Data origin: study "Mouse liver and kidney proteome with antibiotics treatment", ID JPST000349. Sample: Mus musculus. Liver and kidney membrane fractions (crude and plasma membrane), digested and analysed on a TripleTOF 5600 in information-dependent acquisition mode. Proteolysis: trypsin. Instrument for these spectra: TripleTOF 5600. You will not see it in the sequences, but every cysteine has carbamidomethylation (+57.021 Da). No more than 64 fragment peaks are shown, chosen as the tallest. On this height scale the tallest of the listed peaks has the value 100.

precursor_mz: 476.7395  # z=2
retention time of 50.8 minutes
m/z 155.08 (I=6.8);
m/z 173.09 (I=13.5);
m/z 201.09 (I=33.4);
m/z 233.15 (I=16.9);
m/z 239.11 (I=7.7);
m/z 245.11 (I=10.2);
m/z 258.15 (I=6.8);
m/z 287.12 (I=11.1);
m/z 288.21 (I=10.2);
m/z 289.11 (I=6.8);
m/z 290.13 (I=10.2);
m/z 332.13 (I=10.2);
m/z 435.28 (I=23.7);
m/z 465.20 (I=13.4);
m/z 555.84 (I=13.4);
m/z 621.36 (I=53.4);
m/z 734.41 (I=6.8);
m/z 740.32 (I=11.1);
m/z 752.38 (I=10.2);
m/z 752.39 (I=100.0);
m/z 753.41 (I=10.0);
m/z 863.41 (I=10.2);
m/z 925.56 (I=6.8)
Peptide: AEMWFIR
Assignment confidence: 55%
Measured neutral mass: 951.464 Da
Annotation: 621.36 -> y4 | 752.39 -> y5 | 201.09 -> b2 | 332.13 -> b3 | 173.09 -> a2 | 465.20 -> internal MWF